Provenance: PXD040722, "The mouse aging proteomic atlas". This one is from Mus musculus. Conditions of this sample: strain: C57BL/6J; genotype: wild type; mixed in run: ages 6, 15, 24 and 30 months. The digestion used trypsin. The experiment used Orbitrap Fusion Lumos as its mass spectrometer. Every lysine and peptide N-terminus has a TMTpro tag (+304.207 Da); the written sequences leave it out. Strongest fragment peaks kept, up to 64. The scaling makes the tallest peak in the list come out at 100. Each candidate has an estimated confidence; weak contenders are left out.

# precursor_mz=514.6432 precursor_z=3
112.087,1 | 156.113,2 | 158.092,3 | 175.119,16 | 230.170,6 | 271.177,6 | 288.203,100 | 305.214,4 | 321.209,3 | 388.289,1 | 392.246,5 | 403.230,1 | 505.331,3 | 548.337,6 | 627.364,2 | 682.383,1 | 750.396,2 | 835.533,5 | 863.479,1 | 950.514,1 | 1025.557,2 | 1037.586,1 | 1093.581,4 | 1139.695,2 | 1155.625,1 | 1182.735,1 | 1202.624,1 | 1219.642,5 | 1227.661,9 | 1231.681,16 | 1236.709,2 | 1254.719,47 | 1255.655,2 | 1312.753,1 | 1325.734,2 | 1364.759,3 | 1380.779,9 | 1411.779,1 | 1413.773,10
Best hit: SLSDKDLR
Reliability: confident, 99%
Modifications: only the fixed ones | Theoretical neutral mass: 1540.9070 Da | Precursor error: +0.5 ppm | Intensity explained: 70% | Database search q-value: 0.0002
Assignments:
m/z 112.087: R-NH3 immonium
m/z 158.092: y1-NH3+
m/z 175.119: y1+
m/z 271.177: y2-NH3+
m/z 288.203: y2+
m/z 305.214: whole tag
m/z 392.246: b1+
m/z 403.230: y3+
m/z 505.331: b2+
m/z 548.337: internal DK
m/z 750.396: internal SDKD
m/z 835.533: y4+
m/z 1037.586: y6+
m/z 1139.695: b5+
m/z 1236.709: b6-H2O+
m/z 1254.719: b6+